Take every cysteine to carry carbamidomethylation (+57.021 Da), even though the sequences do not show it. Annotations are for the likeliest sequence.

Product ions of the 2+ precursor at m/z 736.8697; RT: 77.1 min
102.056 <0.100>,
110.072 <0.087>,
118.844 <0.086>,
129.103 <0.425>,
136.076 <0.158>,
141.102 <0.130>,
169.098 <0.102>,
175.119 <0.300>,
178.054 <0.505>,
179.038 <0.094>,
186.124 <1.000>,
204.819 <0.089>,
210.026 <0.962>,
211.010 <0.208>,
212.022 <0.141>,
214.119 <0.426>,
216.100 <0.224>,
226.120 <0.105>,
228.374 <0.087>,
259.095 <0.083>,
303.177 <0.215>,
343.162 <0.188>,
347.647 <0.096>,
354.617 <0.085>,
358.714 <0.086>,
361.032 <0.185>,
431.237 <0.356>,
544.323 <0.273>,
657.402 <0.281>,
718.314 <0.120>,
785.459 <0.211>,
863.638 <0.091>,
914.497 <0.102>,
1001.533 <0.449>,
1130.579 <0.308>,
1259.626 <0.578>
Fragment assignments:
ion	m/z
y1 +R	175.119
y2 +Q	303.177
y3 +Q	431.237
y4 +L	544.323
y5 +L	657.402
y6 +Q	785.459
y7 +E	914.497
y8 +S	1001.533
y9 +E	1130.579
y10 +E	1259.626
b2 +NV	214.119
b3 +E	343.162
a2	186.124
EE internal	259.095
immonium E	102.056
Proposed sequence: NVEESEQLLQQR
Est. probability: 99%
Error: -1.2 ppm | Intensity explained: 54% | Bond coverage: 10 of 11 | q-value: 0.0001 | Order not shown by the fragments: N1-V2

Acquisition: The sample is from Arabidopsis thaliana. Flowers ground in liquid nitrogen, lysed, anti-GFP or anti-FLAG magnetic microbead IP (μMACS), elution, trypsin digestion; nanoLC-MS/MS on EASY-nanoLC-1000 with Q Exactive Plus; Mascot/Proline, spectral counting. Digest: trypsin.